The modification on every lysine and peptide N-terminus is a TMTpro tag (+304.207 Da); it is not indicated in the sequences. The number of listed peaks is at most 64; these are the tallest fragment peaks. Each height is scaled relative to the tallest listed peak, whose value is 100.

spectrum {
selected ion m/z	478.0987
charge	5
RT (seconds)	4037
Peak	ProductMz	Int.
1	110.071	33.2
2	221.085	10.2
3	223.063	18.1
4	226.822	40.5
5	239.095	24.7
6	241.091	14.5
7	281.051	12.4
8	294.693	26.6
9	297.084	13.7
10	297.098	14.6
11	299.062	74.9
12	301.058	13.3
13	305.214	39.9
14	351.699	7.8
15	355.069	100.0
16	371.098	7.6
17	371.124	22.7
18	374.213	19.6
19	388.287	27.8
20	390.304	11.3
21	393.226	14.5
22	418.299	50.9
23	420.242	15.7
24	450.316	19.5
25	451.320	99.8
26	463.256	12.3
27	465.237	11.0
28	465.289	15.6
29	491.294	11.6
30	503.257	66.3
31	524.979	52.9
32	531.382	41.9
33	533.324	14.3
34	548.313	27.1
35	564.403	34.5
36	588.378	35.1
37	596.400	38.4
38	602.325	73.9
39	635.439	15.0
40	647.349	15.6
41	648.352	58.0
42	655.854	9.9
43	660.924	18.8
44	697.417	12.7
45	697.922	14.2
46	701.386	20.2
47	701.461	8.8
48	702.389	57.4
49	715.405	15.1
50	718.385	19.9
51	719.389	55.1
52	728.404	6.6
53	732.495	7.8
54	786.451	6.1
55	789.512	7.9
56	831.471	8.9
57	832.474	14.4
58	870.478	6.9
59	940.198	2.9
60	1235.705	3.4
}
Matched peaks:
ion	m/z
H immonium	110.07
y2++	294.69
whole tag	305.21
a1	390.30
b1	418.30
y1	451.32
y5++	465.29
b8+++	524.98
b2	531.38
y2	588.38
b5++	596.40
y8++	655.85
b6++	660.92
y3	701.46
Proposed sequence: LLLKDEHDLIHK
Est. probability: 99%
PTMs: only the fixed ones | Elemental formula: C91[13C]21H187N21[15N]6O28 | Mass error: +0.2 ppm | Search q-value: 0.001 | Source protein: DNA alkylation repair protein (Bd1631, Q6MMJ7)
Further peaks fit a co-eluting peptide: DIDALVEQAR [z=3] - y3 374.21, y4 503.26, b2 533.32, y5 602.33, b3 648.35, y6 715.41, b4 719.39, b5 832.47

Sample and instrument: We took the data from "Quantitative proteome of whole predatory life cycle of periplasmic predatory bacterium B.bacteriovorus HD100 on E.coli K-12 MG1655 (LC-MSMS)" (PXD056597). The biological material was derived from Bdellovibrio bacteriovorus HD100. Recorded for this sample: strain: HD100 and K-12 MG1655; material: cell pellet; genotype: wild type; medium: Ca/HEPES buffer. Digestion enzyme: trypsin. Spectra from Orbitrap Fusion Lumos.